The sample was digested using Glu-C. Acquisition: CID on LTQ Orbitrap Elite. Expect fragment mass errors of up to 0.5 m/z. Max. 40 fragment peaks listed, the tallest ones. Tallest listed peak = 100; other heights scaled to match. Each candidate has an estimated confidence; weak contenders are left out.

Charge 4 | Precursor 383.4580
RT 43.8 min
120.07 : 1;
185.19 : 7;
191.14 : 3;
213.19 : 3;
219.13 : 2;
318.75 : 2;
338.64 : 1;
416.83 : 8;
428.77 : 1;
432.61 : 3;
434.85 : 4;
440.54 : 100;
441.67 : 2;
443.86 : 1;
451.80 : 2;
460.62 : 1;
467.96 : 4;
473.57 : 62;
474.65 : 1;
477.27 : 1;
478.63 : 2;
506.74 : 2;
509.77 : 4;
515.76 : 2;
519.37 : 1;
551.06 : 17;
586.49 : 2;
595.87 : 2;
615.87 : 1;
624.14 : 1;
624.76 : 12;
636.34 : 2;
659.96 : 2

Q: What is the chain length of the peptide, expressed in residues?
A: 13 residues in total.

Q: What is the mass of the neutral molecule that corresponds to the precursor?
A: 1529.803 Da, obtained as 4 × (m/z − 1.00728).

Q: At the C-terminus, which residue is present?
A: Glutamate, symbol E.

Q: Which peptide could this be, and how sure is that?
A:
#1 IVAFAQKHMQTKE: 99%

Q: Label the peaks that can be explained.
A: 185.19: a(2); 213.19: b(2); 318.75: y(5)²⁺; 416.83: y(10)³⁺; 440.54: y(11)³⁺; 473.57: y(12)³⁺; 551.06: y(9)²⁺; 624.76: y(10)²⁺; 659.96: y(11)²⁺

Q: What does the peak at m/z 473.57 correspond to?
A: m/z 473.57 corresponds to y(12)³⁺, i.e. the last 12 residues (VAFAQKHMQTKE), charge 3+.